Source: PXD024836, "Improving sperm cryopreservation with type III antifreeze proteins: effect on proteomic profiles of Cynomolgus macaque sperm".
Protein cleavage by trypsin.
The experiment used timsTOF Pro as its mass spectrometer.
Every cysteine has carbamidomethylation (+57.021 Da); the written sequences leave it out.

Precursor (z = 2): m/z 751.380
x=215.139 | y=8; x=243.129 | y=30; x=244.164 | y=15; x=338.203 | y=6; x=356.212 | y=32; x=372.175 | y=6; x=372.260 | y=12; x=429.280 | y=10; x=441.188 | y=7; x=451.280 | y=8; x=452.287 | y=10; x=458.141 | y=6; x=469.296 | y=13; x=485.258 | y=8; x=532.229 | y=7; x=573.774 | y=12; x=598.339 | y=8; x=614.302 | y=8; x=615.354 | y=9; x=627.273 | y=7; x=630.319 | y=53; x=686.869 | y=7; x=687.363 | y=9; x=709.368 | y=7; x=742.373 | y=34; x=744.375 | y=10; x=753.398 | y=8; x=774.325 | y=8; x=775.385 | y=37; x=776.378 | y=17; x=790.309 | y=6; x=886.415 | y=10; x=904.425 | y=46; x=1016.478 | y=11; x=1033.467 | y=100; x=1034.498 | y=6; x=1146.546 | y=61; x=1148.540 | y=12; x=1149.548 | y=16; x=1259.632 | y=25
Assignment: ELLLEECWGKPK (confident)
Chemical formula: C68H108N16O20S
Calculated monoisotopic mass: 1500.7647 Da
Matched intensity: 80%
Neutral mass: 1500.745 Da
Assigned peaks:
- a2, 215.139
- b2, 243.129
- y2, 244.164
- b3-H2O, 338.203
- b3, 356.212
- internal-LEE, 372.175
- y3, 372.260
- y4, 429.280
- b4-H2O, 451.280
- b4, 469.296
- internal-LLEE, 485.258
- internal-CWGK, 532.229
- y9++, 573.774
- b5, 598.339
- y5, 615.354
- y10++, 630.319
- y11++, 686.869
- b6-H2O, 709.368
- prec-H2O++, 742.373
- y6, 775.385
- y7-H2O, 886.415
- y7, 904.425
- y8, 1033.467
- y9, 1146.546
- y10, 1259.632